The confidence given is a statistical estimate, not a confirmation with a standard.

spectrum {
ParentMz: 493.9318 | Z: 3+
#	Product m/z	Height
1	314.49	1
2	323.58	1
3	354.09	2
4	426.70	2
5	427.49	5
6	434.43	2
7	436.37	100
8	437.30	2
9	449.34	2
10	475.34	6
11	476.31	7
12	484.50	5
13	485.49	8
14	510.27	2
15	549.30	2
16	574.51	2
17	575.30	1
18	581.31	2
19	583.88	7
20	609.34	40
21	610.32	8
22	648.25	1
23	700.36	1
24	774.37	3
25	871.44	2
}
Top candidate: IAEPVVPPQDTASR [confident, 99%]
PTMs: none
Formula: C64H106N18O22
Intensity explained: 77%
Protein: Orange carotenoid-binding protein (slr1963, P74102)
Protein positions: 172-185
Observed mass: 1478.774 Da
Order not shown by the fragments: I1-E3, P4-V5, P8-Q9, D10-R14
Identified fragments:
* 436.37 = y8++
* 510.27 = b5
* 549.30 = y5
* 583.88 = y11++
* 609.34 = b6
* 610.32 = b6 isotope
* 774.37 = y7
* 871.44 = y8

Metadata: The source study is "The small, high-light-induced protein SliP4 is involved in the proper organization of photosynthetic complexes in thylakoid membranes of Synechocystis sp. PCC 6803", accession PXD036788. Taxon: Synechocystis sp. PCC 6803. The proteins had been digested by trypsin. These spectra were measured on LTQ Orbitrap Velos. Fragment tolerance: 0.5 m/z.